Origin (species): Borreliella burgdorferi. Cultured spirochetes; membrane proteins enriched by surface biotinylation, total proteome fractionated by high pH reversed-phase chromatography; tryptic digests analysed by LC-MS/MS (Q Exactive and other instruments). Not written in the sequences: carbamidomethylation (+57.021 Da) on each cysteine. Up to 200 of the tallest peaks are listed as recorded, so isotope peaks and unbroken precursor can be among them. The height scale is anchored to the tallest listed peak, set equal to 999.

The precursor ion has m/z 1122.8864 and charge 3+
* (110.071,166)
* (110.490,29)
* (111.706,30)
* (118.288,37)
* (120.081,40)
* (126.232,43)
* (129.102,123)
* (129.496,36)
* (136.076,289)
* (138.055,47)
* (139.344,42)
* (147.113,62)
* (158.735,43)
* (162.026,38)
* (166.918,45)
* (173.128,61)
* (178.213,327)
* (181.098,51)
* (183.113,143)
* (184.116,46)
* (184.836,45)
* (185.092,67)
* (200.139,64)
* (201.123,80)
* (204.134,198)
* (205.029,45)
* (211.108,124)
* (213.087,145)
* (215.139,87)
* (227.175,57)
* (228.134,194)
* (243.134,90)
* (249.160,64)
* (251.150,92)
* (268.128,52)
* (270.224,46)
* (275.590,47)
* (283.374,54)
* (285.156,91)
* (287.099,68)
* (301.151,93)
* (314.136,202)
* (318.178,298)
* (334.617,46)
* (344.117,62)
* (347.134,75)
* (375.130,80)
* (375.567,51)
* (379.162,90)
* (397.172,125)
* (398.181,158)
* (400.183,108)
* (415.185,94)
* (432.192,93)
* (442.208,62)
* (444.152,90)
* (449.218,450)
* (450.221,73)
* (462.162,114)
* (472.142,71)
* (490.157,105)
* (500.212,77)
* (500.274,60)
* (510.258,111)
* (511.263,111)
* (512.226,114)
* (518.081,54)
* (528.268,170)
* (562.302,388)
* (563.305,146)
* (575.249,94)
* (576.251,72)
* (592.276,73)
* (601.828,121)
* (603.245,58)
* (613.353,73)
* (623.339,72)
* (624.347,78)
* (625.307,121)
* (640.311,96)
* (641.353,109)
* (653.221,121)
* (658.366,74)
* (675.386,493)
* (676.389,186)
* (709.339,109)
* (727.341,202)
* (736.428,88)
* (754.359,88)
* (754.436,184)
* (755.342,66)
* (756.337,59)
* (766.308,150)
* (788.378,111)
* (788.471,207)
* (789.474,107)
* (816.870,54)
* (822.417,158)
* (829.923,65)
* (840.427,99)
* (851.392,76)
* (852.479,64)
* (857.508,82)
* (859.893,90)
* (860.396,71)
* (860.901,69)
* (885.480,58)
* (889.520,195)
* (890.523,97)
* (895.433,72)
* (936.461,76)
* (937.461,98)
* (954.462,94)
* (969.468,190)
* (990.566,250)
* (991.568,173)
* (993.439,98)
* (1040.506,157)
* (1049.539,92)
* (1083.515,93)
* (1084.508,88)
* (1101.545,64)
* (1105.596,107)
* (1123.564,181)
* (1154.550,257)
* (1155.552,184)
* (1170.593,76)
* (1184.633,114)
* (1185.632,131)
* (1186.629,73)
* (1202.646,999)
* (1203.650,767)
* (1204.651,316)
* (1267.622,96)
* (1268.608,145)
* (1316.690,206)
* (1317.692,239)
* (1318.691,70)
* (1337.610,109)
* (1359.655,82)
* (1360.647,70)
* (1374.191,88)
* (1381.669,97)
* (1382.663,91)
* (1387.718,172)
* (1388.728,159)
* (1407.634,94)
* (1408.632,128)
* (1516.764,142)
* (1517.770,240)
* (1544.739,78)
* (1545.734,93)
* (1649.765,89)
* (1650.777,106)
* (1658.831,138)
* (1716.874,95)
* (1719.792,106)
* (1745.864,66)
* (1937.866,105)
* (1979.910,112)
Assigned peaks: y1 (147.11), y2 (204.13), y3 (318.18), y4 (449.22), y5 (562.30), y6 (675.39), y7 (788.47), y8 (889.52), y9 (990.57), y10 (1105.60), y11 (1202.65), y11++ (601.83), y12 (1316.69), y13 (1387.72), y14 (1516.76), y16 (1716.87), b2 (228.13), b3 (285.16), b4 (400.18), b12 (1407.63), b14 (1649.77), y1-H2O (129.10), y3-NH3 (301.15), y4-NH3 (432.19), y6-NH3 (658.37), y11-H2O (1184.63), b2-NH3 (211.11), b3-NH3 (268.13), b6-NH3 (603.25), b7-NH3 (766.31), b9-NH3 (993.44), b14-NH3++ (816.87), b15-H2O++ (859.89), b24-NH3++ (1337.61), a2 (200.14), internal SI-CO (173.13), internal SI-H2O (183.11), internal PD-CO (185.09), internal SI (201.12), internal PD (213.09), internal TI (215.14), internal IL (227.18), internal IE (243.13), internal HI (251.15), internal NGD (287.10), internal PDT (314.14), internal NGDG (344.12), internal PYH (398.18), internal PDTT (415.19), internal PYHI (511.26), internal NPYH (512.23), internal PDTTI (528.27), internal PYHIE (640.31), internal PDTTIL (641.35), internal PYHIES (727.34), imm. H (110.07), imm. Y (136.08), internal SI-H2O 13C (184.12), y4 13C (450.22), y5 13C (563.31), y6 13C (676.39), y7 13C (789.47), b15-H2O++ 13C (860.40), b15-H2O++ 13C2 (860.90), y8 13C (890.52), y9 13C (991.57), y11-H2O 13C (1185.63), y11-H2O 13C2 (1186.63), y11 13C (1203.65), y11 13C2 (1204.65), y12 13C (1317.69), y12 13C2 (1318.69), y13 13C (1388.73), b12 13C (1408.63), y14 13C (1517.77), b14 13C (1650.78)
Interpretation: LNGDGYYLNPYHIESIEANPDTTILLMNGK as its M+1 isotope
Probability: 80%
Could also be: LNGDGYYLN[Deamidated]PYHIESIEANPDTTILLMNGK (10%)
Deamidation and a 13C precursor both add about 1 Da.
Precursor neutral mass: 3365.637 Da (M+1 peak)